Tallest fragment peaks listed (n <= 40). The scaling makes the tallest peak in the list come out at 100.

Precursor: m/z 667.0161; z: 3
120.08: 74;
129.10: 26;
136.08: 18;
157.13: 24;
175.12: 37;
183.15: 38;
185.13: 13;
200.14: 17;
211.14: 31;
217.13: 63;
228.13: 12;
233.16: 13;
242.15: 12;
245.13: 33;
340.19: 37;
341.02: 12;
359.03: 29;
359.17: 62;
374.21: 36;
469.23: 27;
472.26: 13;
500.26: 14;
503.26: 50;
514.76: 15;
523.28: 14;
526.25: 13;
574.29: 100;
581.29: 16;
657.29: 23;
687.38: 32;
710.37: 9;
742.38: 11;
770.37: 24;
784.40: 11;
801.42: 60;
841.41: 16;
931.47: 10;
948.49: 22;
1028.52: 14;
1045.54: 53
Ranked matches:
  IAPLEEGMLPFNLAEAQR 0.99
Molecular formula: C89H143N23O27S | Calculated monoisotopic mass: 1998.0244 Da | Explained intensity: 85% | Bonds covered: 11 of 17 | Protein: Electrogenic aspartate/glutamate antiporter SLC25A13, mitochondrial (Slc25a13, Q9QXX4) | Position in protein: 293-310 | Observed mass: 1998.026 Da | Order taken from the database: I1-A2, P3-G7, A16-Q17
Matched peaks:
imm F: 120.08
a2: 157.13
y1: 175.12
int PL-CO: 183.15
b2: 185.13
int NL-CO: 200.14
int PL: 211.14
int PF-CO: 217.13
int NL: 228.13
int PF: 245.13
int PLE: 340.19
int PFN: 359.17
y3: 374.21
int PLEE: 469.23
int LPFN: 472.26
y4: 503.26
y9-NH3^2: 514.76
y9^2: 523.28
int PLEEG: 526.25
y5: 574.29
int PLEEGM: 657.29
y6: 687.38
b7: 710.37
y7-NH3: 784.40
y7: 801.42
b8: 841.41
y8-NH3: 931.47
y8: 948.49
y9-NH3: 1028.52
y9: 1045.54

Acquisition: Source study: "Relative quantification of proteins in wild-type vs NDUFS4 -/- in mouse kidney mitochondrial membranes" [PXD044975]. Organism: Mus musculus. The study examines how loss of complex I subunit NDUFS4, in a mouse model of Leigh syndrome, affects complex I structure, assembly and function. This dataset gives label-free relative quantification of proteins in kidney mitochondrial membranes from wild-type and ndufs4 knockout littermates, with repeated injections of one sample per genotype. Sample conditions: material: kidney mitochondrial membranes; genotype: wild type; health: healthy; time: age 4-5 weeks. Cleaved with trypsin. Acquisition: HCD on Q Exactive HF.